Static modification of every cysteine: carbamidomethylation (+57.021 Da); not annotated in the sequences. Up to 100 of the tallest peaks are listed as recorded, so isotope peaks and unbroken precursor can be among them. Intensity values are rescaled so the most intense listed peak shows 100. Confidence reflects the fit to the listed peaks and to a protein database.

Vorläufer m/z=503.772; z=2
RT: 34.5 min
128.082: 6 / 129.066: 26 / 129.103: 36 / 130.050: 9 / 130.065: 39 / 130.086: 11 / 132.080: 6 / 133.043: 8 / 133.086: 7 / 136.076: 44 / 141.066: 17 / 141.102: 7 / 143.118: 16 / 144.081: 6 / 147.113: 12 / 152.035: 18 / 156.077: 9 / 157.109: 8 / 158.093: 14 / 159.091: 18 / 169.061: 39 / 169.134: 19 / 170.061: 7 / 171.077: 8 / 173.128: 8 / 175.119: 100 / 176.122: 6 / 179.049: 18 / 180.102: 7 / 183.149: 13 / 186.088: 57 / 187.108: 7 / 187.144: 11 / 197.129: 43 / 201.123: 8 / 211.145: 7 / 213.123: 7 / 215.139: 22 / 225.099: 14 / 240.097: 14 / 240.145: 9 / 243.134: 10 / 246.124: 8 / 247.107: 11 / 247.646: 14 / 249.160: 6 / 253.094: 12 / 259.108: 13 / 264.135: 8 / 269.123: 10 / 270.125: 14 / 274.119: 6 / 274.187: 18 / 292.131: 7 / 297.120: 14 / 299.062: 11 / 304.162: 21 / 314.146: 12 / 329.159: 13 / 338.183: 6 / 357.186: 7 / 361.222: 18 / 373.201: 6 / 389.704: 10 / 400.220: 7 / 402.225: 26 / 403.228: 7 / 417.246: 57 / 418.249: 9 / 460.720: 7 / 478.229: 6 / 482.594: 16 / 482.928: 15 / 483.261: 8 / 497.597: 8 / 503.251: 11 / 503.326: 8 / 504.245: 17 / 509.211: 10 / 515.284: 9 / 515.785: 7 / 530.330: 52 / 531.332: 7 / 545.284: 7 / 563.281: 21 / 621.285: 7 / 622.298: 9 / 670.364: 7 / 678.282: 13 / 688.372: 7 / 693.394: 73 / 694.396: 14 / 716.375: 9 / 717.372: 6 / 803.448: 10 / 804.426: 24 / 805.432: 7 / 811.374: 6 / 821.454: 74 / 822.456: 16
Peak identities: 175.119 y1+ | 304.162 y2+ | 417.246 y3+ | 530.330 y4+ | 693.394 y5+ | 821.454 y6+ | 186.088 b2+ | 314.146 b3+ | 157.109 y1-H2O+ | 400.220 y3-NH3+ | 803.448 y6-H2O+ | 804.426 y6-NH3+ | 402.225 y6-H2O++ | 169.061 b2-NH3+ | 297.120 b3-NH3+ | 158.093 a2+ | 215.139 internal-LE-CO | 243.134 internal-LE | 264.135 internal-QY-CO | 292.131 internal-QY | 136.076 imm. Y | 176.122 y1+ isotope | 418.249 y3+ isotope | 531.332 y4+ isotope | 694.396 y5+ isotope | 805.432 y6-NH3+ isotope | 822.456 y6+ isotope
Best candidate: GQQYILER
Est. probability: 99%
PTMs: none; Formula: C44H71N13O14; Monoisotopic mass: 1005.5243 Da; Matched intensity: 46%; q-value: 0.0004; Protein match: Beta-crystallin A4 (CRYBA4, P53673); Taxon: Homo sapiens; Neutral mass: 1005.529 Da; Specificity: one end was not made by the enzyme

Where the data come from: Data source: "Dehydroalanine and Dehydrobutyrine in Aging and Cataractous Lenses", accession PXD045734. Organism of origin: Homo sapiens. Sample conditions: material: lens fiber cells; extract: urea-insoluble fraction; lens region: outer nucleus. Proteins were subjected to digestion with trypsin. Acquired on Q Exactive with HCD.